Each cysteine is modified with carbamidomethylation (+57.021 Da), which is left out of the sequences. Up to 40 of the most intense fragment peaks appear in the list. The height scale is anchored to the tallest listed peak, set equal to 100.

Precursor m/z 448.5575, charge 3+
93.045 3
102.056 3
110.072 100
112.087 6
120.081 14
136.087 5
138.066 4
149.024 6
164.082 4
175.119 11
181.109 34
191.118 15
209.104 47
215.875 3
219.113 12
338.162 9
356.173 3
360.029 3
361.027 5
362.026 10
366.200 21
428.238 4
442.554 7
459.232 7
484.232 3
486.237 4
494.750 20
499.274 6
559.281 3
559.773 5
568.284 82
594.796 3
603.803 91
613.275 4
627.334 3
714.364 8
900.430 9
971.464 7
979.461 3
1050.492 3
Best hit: HAFAGESQANRR
Match confidence: 99%
Precursor error: +1.2 ppm; Explained intensity: 92%; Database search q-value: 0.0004; Protein: Rubrerythrin (rbr, A0A0S4KSY1); Location: 16-27; Species: Candidatus Nitrospira; Residues whose order the peaks leave open: S7-R11
Peak identities:
93.045 3 n/a
102.056 3 E immonium
110.072 100 H immonium
112.087 6 R-NH3 immonium
120.081 14 F immonium
136.087 5 n/a
138.066 4 n/a
149.024 6 n/a
164.082 4 n/a
175.119 11 y1+
181.109 34 a2+
191.118 15 internal AF-CO
209.104 47 b2+
215.875 3 n/a
219.113 12 internal AF
338.162 9 b3-H2O+
356.173 3 b3+
360.029 3 n/a
361.027 5 n/a
362.026 10 n/a
366.200 21 y6++
428.238 4 y3-NH3+
442.554 7 p-H2O+++
459.232 7 y8++
484.232 3 b5+
486.237 4 y9-NH3++
494.750 20 y9++
499.274 6 y4-NH3+
559.281 3 y10-H2O++
559.773 5 y10-NH3++
568.284 82 y10++
594.796 3 y11-H2O++
603.803 91 y11++
613.275 4 b6+
627.334 3 y5-NH3+
714.364 8 y6-NH3+
900.430 9 y8-NH3+
971.464 7 y9-NH3+
979.461 3 n/a
1050.492 3 n/a

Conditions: Sampled organism(s): Candidatus Nitrospira inopinata. Digestion was done with trypsin. MS/MS on Q Exactive HF, fragmentation by HCD.